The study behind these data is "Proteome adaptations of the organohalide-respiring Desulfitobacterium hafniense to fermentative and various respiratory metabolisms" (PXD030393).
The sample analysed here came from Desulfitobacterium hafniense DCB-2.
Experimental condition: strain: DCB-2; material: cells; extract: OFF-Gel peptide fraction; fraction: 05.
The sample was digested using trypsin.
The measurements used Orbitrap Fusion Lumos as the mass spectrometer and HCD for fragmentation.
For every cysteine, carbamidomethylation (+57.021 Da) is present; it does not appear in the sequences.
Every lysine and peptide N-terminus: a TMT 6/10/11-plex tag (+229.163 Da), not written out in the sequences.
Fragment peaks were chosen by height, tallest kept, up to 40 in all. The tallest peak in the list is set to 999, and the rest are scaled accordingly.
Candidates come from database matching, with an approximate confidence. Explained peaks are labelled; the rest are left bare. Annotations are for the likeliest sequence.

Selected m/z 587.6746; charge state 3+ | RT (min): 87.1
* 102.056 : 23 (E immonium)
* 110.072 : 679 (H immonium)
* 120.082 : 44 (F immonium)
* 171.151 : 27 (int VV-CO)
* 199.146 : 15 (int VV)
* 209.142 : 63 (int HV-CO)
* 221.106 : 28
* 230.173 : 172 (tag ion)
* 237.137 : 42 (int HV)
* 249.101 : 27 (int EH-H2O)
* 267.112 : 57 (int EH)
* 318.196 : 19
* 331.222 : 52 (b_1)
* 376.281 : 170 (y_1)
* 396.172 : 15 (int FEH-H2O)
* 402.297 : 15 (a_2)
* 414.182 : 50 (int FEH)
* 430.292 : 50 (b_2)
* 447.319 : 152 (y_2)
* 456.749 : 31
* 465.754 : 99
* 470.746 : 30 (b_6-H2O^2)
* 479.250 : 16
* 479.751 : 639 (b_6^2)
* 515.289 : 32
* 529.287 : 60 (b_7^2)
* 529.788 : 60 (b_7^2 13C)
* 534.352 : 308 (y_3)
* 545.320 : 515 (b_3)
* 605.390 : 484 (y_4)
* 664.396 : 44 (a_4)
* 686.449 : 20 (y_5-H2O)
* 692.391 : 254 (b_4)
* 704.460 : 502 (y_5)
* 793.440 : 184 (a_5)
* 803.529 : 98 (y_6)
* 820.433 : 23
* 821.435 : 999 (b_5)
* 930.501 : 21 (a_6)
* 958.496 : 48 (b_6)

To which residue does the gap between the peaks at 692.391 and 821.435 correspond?
It works out to 129.044, which fits glutamate (E) (residue mass 129.043).

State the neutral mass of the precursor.
That works out to 1760.002 Da: (m/z − 1.00728) × 3.

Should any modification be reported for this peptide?
No modification to report.

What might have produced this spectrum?
1. TVDFEHVVASAK: 99%

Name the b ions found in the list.
b1, b2, b3, b4, b5, b6 and b7.

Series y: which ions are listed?
y1, y2, y3, y4, y5 and y6.

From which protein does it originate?
DegV family protein (Dhaf_2816, B8FXC1), residues 145 to 156.

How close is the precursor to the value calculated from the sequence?
Since the calculated m/z is 587.6698, the error works out to +8.2 ppm.